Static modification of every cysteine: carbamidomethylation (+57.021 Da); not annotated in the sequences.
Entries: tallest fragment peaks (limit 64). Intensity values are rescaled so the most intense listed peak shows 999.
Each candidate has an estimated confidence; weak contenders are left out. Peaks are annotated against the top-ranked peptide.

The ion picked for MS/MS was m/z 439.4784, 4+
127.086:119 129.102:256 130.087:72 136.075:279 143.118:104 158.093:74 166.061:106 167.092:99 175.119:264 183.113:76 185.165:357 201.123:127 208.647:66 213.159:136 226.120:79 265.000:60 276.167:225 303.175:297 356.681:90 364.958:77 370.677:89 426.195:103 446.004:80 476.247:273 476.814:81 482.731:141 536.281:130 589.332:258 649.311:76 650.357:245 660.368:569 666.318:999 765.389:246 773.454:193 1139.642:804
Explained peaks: y1 175.119; y2 276.167; y4 476.247; y5 589.332; y6 660.368; y7 773.454; y1-NH3 158.093
Assignment: GGQGPDHPVHLAIAETR 0.90
Mods: none
Elemental formula: C75H119N25O24
Monoisotopic mass: 1753.8860 Da
Precursor mass error: -0.8 ppm
Bond coverage: 6 of 16
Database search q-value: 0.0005
Stretches of unproven order: G1-H10, A14-E15

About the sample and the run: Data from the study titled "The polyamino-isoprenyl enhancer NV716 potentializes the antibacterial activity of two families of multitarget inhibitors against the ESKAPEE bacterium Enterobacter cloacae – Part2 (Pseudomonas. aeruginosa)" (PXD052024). The sample comes from Pseudomonas aeruginosa BWHPSA046. Digestion protease: trypsin. Note that the instrument was Q Exactive Plus. Charge deconvolution was applied to those fragments whose charge was readable.